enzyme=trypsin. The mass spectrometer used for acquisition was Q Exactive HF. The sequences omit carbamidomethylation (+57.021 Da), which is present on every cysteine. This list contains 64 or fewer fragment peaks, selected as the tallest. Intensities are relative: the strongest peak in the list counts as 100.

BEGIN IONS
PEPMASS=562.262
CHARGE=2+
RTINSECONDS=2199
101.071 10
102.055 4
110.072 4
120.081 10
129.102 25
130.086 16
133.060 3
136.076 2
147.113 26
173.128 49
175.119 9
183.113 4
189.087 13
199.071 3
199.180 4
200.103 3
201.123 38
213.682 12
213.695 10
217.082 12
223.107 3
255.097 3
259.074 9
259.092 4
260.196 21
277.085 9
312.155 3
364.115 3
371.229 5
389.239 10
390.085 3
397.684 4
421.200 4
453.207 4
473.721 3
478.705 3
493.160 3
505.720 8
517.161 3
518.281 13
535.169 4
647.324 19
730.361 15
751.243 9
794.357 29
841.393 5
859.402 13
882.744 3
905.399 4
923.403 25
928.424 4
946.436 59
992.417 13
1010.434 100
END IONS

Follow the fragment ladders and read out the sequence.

For precursor m/z 562.262 and charge 2+: neutral mass 1122.509 Da.

From the C-terminus, the y series, with water plus one proton (19.018) as its origin:
y1 147.113: +128.095 = K
y2 260.196: +113.083 = L/I
y3 389.239: +129.043 = E
y4 518.281: +129.042 = E
y5 647.324: +129.043 = E
y6 794.357: +147.033 = M(+15.99)
y7 923.403: +129.046 = E
y8 1010.434: +87.031 = S
Step from the last y ion to MH+: 113.08 = L/I

Matched peptide: ISEM[Oxidation]EEELK. Calculated mass: 1122.511 Da. The masses do not tell L from I, so that choice is not read from the ladders.

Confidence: 0.99
Ions assigned: 102.055 = imm(E), 129.102 = y(1)-H2O, 130.086 = y(1)-NH3, 147.113 = y(1), 173.128 = a(2), 183.113 = b(2)-H2O, 189.087 = internal SE-CO, 199.071 = internal SE-H2O, 201.123 = b(2), 217.082 = internal SE, 259.074 = internal EM[Oxidation]-H2O, 259.092 = internal EE, 260.196 = y(2), 277.085 = internal EM[Oxidation], 312.155 = b(3)-H2O, 364.115 = internal SEM[Oxidation], 371.229 = y(3)-H2O, 389.239 = y(3), 397.684 = y(6) 2+, 473.721 = y(8)-CH4SO 2+, 493.160 = internal SEM[Oxidation]E, 505.720 = y(8) 2+, 518.281 = y(4), 535.169 = internal EM[Oxidation]EE, 647.324 = y(5), 730.361 = y(6)-CH4SO, 794.357 = y(6), 859.402 = y(7)-CH4SO, 905.399 = y(7)-H2O, 923.403 = y(7), 946.436 = y(8)-CH4SO, 992.417 = y(8)-H2O, 1010.434 = y(8)